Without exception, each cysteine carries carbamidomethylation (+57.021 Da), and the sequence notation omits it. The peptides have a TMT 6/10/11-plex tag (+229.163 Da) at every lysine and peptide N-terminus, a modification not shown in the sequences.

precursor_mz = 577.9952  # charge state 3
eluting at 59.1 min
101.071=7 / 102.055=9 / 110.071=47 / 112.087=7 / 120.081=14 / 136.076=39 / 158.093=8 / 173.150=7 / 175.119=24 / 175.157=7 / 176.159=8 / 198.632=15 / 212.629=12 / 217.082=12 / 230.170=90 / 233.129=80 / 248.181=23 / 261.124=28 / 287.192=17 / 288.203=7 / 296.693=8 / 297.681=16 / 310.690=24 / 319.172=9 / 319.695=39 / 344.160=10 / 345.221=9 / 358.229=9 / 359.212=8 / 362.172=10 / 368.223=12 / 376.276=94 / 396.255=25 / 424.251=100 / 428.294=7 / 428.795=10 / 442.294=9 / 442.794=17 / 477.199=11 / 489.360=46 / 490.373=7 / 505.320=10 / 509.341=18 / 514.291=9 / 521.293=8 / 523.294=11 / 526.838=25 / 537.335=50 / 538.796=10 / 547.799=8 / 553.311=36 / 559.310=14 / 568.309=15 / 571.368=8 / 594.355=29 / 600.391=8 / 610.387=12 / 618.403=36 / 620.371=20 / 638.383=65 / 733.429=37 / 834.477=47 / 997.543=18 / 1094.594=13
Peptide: GHLTPYTDELK
How sure: 0.99
Modifications: only the fixed ones; Calculated mass: 1730.9609 Da; Intensity explained: 73%; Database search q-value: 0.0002; Taxon: Canis lupus; Observed mass: 1730.964 Da; Order not shown by the fragments: none
Fragment assignments: 376.276: y1 | 489.360: y2 | 618.403: y3 | 733.429: y4 | 834.477: y5 | 997.543: y6 | 1094.594: y7 | 547.799: y7++ | 287.192: b1 | 424.251: b2 | 212.629: b2++ | 537.335: b3 | 638.383: b4 | 319.695: b4++ | 368.223: b5++ | 600.391: y3-H2O | 538.796: y7-H2O++ | 620.371: b4-H2O | 310.690: b4-H2O++ | 359.212: b5-H2O++ | 396.255: a2 | 509.341: a3 | 610.387: a4 | 217.082: TD internal | 233.129: PY-CO internal | 261.124: PY internal | 344.160: TPY-H2O internal | 362.172: TPY internal | 477.199: PYTD internal | 102.055: immonium E | 110.071: immonium H | 136.076: immonium Y | 230.170: cleaved tag

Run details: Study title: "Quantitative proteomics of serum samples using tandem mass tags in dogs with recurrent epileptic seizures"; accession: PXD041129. The specimen is from Canis lupus. Serum proteomes of dogs were compared across four groups: healthy controls, idiopathic epilepsy with antiepileptic medication, idiopathic epilepsy without medication, and structural epilepsy. Samples were labeled with TMT six-plex and pooled with an internal standard. Conditions of this sample: material: serum. Enzyme used for proteolysis: trypsin. Measured on Q Exactive.